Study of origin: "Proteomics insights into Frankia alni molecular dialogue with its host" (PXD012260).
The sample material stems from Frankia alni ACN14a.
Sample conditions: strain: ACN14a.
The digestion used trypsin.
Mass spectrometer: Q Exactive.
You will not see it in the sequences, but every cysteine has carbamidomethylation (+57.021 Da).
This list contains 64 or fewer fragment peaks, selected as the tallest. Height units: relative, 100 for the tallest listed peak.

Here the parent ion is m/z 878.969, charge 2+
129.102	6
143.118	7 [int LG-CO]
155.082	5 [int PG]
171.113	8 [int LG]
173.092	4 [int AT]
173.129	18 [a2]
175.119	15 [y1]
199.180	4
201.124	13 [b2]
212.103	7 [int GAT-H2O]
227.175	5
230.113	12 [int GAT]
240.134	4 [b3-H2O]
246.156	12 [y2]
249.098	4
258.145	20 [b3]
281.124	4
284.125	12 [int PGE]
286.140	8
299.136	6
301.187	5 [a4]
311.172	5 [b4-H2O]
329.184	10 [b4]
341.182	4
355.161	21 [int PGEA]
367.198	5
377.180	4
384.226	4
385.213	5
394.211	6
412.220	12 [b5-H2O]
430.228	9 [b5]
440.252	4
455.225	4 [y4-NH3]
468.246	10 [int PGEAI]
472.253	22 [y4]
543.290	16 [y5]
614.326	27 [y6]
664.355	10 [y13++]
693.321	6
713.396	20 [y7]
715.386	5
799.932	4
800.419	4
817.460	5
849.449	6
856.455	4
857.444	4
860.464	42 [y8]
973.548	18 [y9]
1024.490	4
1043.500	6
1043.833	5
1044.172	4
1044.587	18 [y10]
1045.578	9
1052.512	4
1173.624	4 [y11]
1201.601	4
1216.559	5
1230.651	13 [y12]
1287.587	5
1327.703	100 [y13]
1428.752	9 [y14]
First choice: SLGATPGEAIFVAAPEAR
Confidence: 0.99
Alternatives: -
Bond coverage: 15 of 17; Measured neutral mass: 1755.923 Da